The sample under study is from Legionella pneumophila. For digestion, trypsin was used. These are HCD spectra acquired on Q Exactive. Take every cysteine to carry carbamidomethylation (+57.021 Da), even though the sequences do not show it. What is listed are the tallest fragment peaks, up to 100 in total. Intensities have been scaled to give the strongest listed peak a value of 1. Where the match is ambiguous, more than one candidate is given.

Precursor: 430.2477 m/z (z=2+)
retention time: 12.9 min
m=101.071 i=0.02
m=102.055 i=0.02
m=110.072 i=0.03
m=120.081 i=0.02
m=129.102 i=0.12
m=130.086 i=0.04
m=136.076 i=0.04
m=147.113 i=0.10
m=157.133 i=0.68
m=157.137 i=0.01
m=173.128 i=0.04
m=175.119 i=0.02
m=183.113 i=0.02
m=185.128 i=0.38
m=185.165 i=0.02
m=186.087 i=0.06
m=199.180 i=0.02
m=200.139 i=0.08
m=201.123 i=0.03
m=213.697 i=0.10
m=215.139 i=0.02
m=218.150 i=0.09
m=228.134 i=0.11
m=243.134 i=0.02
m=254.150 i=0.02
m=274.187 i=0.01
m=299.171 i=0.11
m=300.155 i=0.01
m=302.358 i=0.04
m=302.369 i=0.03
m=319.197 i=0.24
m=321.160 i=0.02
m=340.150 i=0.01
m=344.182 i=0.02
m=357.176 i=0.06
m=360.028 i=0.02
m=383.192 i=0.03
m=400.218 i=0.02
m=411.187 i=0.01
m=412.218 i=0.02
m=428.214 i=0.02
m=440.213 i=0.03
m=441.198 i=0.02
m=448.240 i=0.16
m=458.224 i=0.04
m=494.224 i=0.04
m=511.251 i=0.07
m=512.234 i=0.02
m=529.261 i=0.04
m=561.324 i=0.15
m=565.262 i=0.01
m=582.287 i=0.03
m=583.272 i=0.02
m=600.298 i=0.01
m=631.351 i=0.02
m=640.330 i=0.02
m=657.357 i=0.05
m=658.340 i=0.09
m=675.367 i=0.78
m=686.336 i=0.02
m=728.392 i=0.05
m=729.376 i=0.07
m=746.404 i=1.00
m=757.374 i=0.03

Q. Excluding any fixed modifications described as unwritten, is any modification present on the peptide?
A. The answer is no.

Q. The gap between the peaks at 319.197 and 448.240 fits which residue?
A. The observed gap, 129.043, agrees with the residue mass of glutamate (E), 129.043.

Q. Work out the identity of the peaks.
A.
746.404: y(7)
675.367: y(6)
157.133: a(2)
185.128: b(2)
319.197: y(3)
448.240: y(4)
561.324: y(5)
129.102: y(1)-18
299.171: b(3)
228.134: int. NL
147.113: y(1)
658.340: y(6)-17
218.150: y(2)
200.139: y(2)-18
729.376: y(7)-17
186.087: int. AN
357.176: int. NLE
657.357: y(6)-18
728.392: y(7)-18
458.224: int. NLET
130.086: y(1)-17
201.123: y(2)-17
243.134: int. LE
102.055: imm(E)
215.139: int. LE-28
428.214: int. ANLE
344.182: int. LET

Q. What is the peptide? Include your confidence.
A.
* IANLETAK (confidence 0.99)

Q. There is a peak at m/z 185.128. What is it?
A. m/z 185.128: b(2), the first 2 residues (IA), charge 1+.

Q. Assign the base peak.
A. For m/z 746.404, the assignment is y(7): the last 7 residues (ANLETAK), charge 1+.

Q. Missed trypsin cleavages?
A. Zero missed sites.